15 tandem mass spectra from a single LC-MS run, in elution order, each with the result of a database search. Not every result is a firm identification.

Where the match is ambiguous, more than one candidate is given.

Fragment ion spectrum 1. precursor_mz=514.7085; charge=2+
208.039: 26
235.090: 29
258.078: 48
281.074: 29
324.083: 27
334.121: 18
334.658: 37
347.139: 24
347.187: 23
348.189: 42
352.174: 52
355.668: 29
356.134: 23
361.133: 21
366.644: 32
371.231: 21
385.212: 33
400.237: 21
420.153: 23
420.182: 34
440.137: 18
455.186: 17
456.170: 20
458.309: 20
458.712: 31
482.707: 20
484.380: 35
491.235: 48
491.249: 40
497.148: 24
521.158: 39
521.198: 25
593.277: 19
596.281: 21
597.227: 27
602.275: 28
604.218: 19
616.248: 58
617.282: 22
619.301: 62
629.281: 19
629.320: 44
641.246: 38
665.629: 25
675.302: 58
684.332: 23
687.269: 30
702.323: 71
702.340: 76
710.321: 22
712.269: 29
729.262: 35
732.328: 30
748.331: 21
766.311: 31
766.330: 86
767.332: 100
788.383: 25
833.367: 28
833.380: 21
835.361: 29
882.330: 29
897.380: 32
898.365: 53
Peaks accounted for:
347.187	y3
491.249	y5
619.301	y6
766.330	y7
897.380	y8
882.330	b8
602.275	y6-17
702.340	y7-64
748.331	y7-18
833.380	y8-64
521.158	b4-17
235.090	a2
Proposed sequence: MMM(ox)QSGEAK
Confidence: high, 95%
Modified residues: oxidation on M3
Chemical formula: C39H69N11O15S3
Theoretical neutral mass: 1027.4137 Da
Error: -10.9 ppm
Matched intensity: 23%
Cleavages seen: 6 of 8

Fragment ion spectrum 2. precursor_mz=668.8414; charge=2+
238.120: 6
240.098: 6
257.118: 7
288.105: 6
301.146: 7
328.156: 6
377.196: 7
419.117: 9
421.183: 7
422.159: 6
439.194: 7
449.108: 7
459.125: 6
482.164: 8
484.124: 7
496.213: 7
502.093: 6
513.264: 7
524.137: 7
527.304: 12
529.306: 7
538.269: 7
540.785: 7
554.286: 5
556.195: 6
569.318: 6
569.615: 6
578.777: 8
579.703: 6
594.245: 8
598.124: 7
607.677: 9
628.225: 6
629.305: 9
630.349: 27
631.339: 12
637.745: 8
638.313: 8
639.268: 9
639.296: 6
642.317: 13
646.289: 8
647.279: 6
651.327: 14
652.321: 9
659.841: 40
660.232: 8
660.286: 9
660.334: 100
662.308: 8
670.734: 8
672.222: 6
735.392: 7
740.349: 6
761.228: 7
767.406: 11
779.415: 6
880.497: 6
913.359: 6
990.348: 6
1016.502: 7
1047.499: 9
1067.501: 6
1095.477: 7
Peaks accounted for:
529.306	y5
630.349	y6
767.406	y7
880.497	y8
540.785	y10^2
257.118	b2
328.156	b3
240.098	b2-17
439.194	b4-18
1047.499	b10-18
659.841	precursor-18^2
660.334	precursor-17^2
Proposed sequence: QQAELHTGSLPR
Confidence: very high, 99%
Modified residues: none
Chemical formula: C56H93N19O19
Theoretical neutral mass: 1335.6895 Da
Error: -15.9 ppm
Matched intensity: 37%
Cleavages seen: 6 of 11
Termini: one end was not made by the enzyme

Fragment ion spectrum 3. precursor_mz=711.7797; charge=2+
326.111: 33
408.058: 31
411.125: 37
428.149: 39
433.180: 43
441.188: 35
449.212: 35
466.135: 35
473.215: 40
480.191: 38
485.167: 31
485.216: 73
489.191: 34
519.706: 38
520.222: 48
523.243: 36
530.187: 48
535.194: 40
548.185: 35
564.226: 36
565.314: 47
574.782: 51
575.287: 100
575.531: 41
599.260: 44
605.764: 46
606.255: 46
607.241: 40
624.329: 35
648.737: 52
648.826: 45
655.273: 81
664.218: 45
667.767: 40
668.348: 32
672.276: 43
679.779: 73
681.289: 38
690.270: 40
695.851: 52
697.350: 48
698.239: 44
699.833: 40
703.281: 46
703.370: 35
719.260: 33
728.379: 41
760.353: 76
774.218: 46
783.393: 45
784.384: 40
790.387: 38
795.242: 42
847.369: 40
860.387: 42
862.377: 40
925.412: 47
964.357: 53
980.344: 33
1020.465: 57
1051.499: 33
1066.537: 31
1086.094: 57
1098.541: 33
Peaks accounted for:
760.353	y6
980.344	b8
783.393	y7-64
564.226	y9-17^2
703.281	precursor-17^2
Proposed sequence: DYC(cam)HSM(ox)GIMHR
Confidence: very low, 15%
Other possibilities: DYC(cam)HSMGIM(ox)HR [very low, 10%]
The doubt is over which residue is modified.

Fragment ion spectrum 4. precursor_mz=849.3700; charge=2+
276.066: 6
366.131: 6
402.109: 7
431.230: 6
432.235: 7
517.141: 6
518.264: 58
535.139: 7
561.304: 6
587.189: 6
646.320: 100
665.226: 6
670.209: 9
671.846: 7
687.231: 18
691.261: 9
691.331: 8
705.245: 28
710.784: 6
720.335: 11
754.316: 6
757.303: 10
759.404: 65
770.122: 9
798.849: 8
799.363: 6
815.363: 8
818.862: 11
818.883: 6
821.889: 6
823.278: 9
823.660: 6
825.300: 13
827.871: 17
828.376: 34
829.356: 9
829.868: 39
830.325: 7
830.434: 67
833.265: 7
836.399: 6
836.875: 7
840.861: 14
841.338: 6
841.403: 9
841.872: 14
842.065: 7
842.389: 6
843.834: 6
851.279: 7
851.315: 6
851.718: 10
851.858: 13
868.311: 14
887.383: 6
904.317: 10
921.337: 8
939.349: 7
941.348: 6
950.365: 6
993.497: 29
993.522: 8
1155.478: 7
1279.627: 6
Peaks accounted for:
431.230	y3
518.264	y4
646.320	y5
759.404	y6
830.434	y7
993.522	y8
1279.627	y10
720.335	y11^2
705.245	b5
868.311	b6
939.349	b7
687.231	b5-18
851.279	b6-17
921.337	b7-18
840.861	precursor-17^2
Proposed sequence: EEC(cam)DK(carb)YALQSQQR
Confidence: high, 90%
Modified residues: carbamidomethylation on C3 and carbamylation on K5
Chemical formula: C68H108N22O27S
Theoretical neutral mass: 1696.7475 Da
Error: -13.0 ppm
Matched intensity: 48%
Cleavages seen: 8 of 12

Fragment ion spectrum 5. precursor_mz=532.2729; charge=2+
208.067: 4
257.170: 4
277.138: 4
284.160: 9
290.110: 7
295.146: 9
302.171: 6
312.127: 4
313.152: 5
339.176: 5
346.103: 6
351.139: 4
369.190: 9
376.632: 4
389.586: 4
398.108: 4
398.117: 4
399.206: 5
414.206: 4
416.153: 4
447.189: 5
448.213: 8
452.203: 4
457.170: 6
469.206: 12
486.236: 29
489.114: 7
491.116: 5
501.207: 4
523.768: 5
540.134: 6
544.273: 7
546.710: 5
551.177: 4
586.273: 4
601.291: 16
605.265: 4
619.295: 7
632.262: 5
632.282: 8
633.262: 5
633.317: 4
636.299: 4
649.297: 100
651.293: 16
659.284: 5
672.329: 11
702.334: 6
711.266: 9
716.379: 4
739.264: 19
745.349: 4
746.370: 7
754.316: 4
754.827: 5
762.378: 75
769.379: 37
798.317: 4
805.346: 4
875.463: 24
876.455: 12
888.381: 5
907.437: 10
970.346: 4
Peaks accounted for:
399.206	y3
486.236	y4
649.297	y5
762.378	y6
875.463	y7
302.171	b3
295.146	y2-17
469.206	y4-17
745.349	y6-17
284.160	b3-18
312.127	SSH internal
Proposed sequence: STLLYSSHR
Confidence: very high, 99%
Modified residues: none
Chemical formula: C46H74N14O15
Theoretical neutral mass: 1062.5458 Da
Error: -13.7 ppm
Matched intensity: 44%
Cleavages seen: 5 of 8
Termini: one end was not made by the enzyme

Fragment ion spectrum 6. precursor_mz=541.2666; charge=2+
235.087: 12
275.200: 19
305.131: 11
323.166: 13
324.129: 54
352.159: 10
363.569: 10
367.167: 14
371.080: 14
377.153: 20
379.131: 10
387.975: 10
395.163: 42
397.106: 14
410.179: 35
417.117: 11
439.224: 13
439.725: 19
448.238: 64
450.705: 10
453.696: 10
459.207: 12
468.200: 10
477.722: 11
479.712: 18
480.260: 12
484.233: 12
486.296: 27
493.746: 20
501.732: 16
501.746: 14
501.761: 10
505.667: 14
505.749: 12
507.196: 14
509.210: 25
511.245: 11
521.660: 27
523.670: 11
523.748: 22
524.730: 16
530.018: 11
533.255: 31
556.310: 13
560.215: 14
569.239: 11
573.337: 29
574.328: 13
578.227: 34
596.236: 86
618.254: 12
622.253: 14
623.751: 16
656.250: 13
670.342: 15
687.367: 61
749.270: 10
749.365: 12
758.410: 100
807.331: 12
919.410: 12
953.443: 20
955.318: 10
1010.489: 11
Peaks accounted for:
275.200	y2
486.296	y4
573.337	y5
687.367	y6
758.410	y7
448.238	y8^2
1010.489	y9
505.749	y9^2
324.129	b3
395.163	b4
509.210	b5
596.236	b6
807.331	b8
556.310	y5-17
670.342	y6-17
439.224	y8-18^2
439.725	y8-17^2
377.153	b4-18
578.227	b6-18
459.207	b9-18^2
367.167	a4
Proposed sequence: ADHANSPNKK
Confidence: very high, 99%
Modified residues: none
Chemical formula: C44H72N16O16
Theoretical neutral mass: 1080.5312 Da
Error: -11.6 ppm
Matched intensity: 53%
Cleavages seen: 7 of 9
Termini: one end was not made by the enzyme

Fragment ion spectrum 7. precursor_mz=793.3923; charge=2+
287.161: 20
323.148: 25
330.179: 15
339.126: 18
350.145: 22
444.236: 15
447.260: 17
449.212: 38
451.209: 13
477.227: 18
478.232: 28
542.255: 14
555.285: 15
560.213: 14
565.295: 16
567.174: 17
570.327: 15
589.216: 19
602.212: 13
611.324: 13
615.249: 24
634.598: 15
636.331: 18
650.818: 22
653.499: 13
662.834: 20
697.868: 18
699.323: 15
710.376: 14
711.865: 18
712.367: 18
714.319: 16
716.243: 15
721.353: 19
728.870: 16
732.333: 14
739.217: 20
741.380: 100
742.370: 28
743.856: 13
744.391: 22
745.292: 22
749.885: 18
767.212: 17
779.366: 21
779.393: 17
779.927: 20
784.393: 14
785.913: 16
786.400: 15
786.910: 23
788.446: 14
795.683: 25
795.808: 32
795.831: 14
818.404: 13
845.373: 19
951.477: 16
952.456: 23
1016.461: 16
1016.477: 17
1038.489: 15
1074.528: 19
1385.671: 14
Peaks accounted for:
741.380	y7
951.477	y9
1038.489	y10
650.818	y12^2
743.856	y13^2
449.212	b3
732.333	b6
714.319	b6-18
784.393	precursor-18^2
Proposed sequence: VWYVSN(-nh3)IDGTHIAK
Confidence: low, 40%

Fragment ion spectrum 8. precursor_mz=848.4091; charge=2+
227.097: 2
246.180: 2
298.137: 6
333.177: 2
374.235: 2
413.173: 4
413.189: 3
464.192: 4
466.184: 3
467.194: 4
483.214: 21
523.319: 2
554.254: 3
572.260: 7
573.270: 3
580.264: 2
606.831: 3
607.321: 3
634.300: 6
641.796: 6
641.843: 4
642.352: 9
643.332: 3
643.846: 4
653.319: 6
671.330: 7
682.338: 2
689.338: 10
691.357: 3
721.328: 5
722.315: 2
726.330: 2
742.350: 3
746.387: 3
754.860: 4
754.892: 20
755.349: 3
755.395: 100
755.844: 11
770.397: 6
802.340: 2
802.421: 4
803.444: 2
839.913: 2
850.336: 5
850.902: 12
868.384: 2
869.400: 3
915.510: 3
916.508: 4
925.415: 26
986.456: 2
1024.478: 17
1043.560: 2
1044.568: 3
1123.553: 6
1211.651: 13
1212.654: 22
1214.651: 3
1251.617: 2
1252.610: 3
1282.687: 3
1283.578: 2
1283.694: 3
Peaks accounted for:
464.192	y4
634.300	y6
721.328	y7
925.415	y9
1024.478	y10
1123.553	y11
1251.617	y12
754.860	y14^2
572.260	b5
671.330	b6
770.397	b7
298.137	b3-18
554.254	b5-18
653.319	b6-18
643.332	a6
1252.610	y12 iso1
Proposed sequence: SVEQQVVGFSGLSDDK isolated at M+1
Confidence: very high, 99%
Modified residues: none
Chemical formula: C72H115N19O28
Theoretical neutral mass: 1693.8159 Da
Matched intensity: 25%
Cleavages seen: 8 of 15

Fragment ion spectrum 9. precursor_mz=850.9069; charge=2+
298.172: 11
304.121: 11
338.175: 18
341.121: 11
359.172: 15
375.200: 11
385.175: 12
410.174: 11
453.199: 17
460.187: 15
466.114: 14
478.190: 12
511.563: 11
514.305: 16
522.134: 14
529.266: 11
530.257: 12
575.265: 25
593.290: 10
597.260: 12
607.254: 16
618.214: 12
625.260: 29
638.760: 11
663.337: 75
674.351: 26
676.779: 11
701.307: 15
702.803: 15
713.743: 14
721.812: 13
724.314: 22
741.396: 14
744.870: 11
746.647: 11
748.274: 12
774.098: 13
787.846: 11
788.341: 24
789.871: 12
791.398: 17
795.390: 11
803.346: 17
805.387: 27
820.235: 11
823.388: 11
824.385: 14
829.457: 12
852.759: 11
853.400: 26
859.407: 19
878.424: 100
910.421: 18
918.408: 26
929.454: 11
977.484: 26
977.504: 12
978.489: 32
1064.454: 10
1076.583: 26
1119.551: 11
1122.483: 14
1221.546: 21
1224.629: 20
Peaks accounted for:
338.175	y2
453.199	y3
663.337	y5
791.398	y6
878.424	y7
977.504	y8
1076.583	y9
478.190	b5
625.260	b6
724.314	b7
823.388	b8
910.421	b9
460.187	b5-18
607.254	b6-18
805.387	b8-18
597.260	a6
Proposed sequence: MSTGTFVVSQPLN(deam)YR
Confidence: high, 90%
Modified residues: deamidation on N13
Chemical formula: C75H117N19O24S
Theoretical neutral mass: 1699.8240 Da
Error: -14.5 ppm
Matched intensity: 37%
Cleavages seen: 8 of 14

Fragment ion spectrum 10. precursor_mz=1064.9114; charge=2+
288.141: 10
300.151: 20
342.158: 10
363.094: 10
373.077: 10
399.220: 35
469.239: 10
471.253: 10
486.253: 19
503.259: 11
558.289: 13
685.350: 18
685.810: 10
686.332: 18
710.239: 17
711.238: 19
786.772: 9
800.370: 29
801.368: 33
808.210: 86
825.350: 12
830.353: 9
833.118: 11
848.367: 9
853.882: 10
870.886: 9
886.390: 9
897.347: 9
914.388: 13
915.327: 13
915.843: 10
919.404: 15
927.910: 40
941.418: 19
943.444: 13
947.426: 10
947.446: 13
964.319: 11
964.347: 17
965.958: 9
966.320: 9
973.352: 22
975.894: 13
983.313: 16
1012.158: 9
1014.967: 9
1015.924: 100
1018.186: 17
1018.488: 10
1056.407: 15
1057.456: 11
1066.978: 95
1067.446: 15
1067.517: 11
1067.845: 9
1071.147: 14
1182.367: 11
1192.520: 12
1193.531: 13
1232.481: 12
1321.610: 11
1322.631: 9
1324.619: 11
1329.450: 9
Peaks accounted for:
808.210	y6
964.319	y7
1182.367	y9
1329.450	y10
786.772	y12^2
915.327	y15^2
300.151	b3
399.220	b4
486.253	b5
685.350	b7
800.370	b8
947.446	b9
1321.610	b12
975.894	b17^2
363.094	y3-98
710.239	y6-98
964.347	y16-17^2
1015.924	precursor-98^2
1056.407	precursor-17^2
Proposed sequence: LADVSAQDFSMRPSYS(ph)DC(cam)
Confidence: moderate, 75%
Other possibilities: LADVSAQDFSMRPS(ph)YSDC(cam) [very low, 20%]
The doubt is over which residue is modified.

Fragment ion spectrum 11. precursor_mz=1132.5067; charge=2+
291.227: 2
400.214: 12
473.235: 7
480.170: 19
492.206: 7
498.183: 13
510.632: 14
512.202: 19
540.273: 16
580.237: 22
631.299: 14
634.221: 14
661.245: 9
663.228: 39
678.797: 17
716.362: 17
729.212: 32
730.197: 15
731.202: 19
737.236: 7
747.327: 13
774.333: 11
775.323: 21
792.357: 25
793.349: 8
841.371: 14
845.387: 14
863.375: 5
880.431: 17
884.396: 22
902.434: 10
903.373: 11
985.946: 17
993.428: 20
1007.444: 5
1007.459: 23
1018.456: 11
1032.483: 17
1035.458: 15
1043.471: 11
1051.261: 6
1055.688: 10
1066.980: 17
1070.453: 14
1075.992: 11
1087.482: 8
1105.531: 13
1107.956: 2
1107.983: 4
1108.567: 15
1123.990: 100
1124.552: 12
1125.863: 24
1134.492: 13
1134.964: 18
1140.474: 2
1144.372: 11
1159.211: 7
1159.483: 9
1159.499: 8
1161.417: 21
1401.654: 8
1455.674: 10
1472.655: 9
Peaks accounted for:
473.235	y4
631.299	y6
1401.654	y13
1007.459	y20^2
480.170	b4
792.357	b8
863.375	b9
1105.531	b11
884.396	y9-17
1455.674	y14-17
661.245	b7-18
774.333	b8-18
775.323	b8-17
845.387	b9-18
1123.990	precursor-17^2
Proposed sequence: YSNDGAALAELEEQAASADKPN
Confidence: moderate, 70%

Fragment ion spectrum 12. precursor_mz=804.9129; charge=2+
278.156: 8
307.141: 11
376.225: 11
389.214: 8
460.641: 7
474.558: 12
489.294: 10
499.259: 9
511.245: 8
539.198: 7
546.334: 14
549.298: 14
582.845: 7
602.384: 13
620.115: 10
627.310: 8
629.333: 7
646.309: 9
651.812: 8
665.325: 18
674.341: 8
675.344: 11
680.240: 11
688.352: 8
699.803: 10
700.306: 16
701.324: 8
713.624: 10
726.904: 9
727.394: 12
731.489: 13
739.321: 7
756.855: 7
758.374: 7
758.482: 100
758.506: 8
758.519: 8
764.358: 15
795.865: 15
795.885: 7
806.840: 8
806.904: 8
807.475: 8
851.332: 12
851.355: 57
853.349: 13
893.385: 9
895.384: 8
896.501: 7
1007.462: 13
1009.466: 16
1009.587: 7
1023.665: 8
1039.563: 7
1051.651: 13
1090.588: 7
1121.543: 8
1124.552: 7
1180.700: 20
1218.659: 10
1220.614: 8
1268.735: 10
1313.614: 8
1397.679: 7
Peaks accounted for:
851.355	y7
1007.462	y8
376.225	b3
489.294	b4
602.384	b5
758.482	b6
1051.651	b9
1180.700	b10
1023.665	a9
546.334	YLLR internal
Proposed sequence: LVYLLRPPVESYC(cam)
Confidence: low, 50%

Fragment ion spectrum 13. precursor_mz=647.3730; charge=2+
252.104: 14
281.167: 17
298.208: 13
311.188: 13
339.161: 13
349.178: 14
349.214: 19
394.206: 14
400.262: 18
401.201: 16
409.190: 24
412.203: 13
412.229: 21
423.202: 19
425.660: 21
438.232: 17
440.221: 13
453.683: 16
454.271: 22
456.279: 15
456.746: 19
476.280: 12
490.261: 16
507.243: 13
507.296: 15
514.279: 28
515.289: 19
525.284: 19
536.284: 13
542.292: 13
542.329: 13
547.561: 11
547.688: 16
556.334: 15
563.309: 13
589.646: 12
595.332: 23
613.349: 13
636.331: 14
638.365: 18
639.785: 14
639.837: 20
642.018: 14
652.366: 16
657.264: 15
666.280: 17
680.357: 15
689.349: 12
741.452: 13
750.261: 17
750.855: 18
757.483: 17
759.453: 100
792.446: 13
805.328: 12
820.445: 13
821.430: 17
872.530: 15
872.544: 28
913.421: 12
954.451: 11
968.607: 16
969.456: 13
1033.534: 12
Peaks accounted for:
759.453	y7
872.544	y8
636.331	b7
820.445	b9
456.279	y4-18
741.452	y7-18
968.607	y9-17
638.365	precursor-18^2
Proposed sequence: GGPN(-nh3)IITLADIVK
Confidence: very low, 30%

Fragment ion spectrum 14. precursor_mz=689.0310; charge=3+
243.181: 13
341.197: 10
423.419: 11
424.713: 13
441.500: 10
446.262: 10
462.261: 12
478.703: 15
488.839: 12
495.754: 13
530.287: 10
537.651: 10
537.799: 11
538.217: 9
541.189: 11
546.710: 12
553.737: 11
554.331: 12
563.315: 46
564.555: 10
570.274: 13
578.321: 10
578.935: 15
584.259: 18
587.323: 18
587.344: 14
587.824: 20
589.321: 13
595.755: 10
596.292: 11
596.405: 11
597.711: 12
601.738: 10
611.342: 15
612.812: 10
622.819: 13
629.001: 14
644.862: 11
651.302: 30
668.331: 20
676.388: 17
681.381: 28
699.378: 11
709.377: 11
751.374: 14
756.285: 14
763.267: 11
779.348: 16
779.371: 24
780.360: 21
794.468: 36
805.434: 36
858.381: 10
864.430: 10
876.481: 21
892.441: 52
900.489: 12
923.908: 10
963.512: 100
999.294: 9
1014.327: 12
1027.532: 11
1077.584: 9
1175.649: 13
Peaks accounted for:
563.315	y5
676.388	y6
805.434	y7
876.481	y8
963.512	y9
587.323	y11^2
538.217	b4
651.302	b5
779.371	b6
892.441	b7
530.287	y10-17^2
578.321	y11-18^2
699.378	y13-17^2
681.381	b6-98
341.197	b6-98^2
794.468	b7-98
446.262	b8-98^2
587.824	y11^2 iso1
Proposed sequence: KLS(ph)EIQIPISAELPAFTK
Confidence: high, 90%
Modified residues: phosphorylation on S3
Chemical formula: C92H154N21O30P
Theoretical neutral mass: 2064.0908 Da
Error: -9.5 ppm
Matched intensity: 46%
Cleavages seen: 9 of 17

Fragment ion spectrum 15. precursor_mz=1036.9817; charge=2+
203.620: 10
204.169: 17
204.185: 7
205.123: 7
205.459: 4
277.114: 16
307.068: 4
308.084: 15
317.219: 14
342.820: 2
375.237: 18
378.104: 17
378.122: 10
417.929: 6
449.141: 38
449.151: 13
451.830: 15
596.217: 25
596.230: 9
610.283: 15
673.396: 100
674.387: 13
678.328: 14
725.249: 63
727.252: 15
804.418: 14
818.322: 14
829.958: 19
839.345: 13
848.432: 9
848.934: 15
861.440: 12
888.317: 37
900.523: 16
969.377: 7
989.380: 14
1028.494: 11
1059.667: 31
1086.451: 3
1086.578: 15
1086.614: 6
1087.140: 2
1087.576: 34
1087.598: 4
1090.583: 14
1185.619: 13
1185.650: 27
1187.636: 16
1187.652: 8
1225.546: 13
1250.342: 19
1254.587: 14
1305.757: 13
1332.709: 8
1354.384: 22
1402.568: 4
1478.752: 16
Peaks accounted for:
317.219	y3
673.396	y6
900.523	y8
1086.578	y10
1185.650	y11
848.432	y15^2
307.068	b2
378.104	b3
449.151	b4
596.217	b5
725.249	b6
888.317	b7
804.418	y14-17^2
969.377	b8-18
1028.494	precursor-17^2
848.934	y15^2 iso1
Proposed sequence: C(pyrocam)YAAFEYVGENIWLGGIK
Confidence: moderate, 75%

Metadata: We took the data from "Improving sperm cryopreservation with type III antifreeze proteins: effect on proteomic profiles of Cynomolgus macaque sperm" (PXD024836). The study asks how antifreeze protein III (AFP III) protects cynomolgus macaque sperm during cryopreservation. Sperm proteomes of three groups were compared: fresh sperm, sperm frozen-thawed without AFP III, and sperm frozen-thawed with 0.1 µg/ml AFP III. Sample details: organism: Macaca fascicularis; material: sperm. Enzymatic digestion was performed using trypsin. The peptides were measured on timsTOF Pro.